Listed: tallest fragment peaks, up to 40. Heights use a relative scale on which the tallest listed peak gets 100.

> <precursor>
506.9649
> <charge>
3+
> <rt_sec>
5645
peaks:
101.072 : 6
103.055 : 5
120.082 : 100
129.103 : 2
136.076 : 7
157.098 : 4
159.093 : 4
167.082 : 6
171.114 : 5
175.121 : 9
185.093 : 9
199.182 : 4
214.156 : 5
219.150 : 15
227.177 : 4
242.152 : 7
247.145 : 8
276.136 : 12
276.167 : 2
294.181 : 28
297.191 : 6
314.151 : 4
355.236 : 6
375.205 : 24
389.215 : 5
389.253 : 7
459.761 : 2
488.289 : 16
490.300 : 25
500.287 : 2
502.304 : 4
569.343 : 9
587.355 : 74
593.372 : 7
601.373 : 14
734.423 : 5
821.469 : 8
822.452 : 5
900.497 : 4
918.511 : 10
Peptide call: VFQLLPSFPTLTR, very high
Mods: none
Calculated mass: 1517.8606 Da
Precursor mass error: +8.1 ppm
Explained intensity: 87%
Observed mass: 1517.873 Da
Assignments: 175.121 is y1+, 276.167 is y2+, 389.253 is y3+, 490.300 is y4+, 587.355 is y5+, 294.181 is y5++, 734.423 is y6+, 918.511 is y8+, 459.761 is y8++, 247.145 is b2+, 375.205 is b3+, 488.289 is b4+, 601.373 is b5+, 569.343 is y5-H2O+, 900.497 is y8-H2O+, 219.150 is a2+, 157.098 is int PS-CO, 167.082 is int PS-H2O, 185.093 is int PS, 199.182 is int LL-CO, 214.156 is int QL-CO, 227.177 is int LL, 242.152 is int QL, 276.136 is int FQ, 355.236 is int QLL, 502.304 is int FQLL, 101.072 is imm. Q, 120.082 is imm. F

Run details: Sample from Homo sapiens. Recorded for this sample: extract: whole proteome; method: triplex SILAC (light/medium/heavy), basic reversed-phase fractionation, Q Exactive; silac mix: light DMSO, medium lenalidomide 1 uM, heavy lenalidomide 10 uM; fraction: 15. Digestion: trypsin. Spectra were acquired by HCD fragmentation.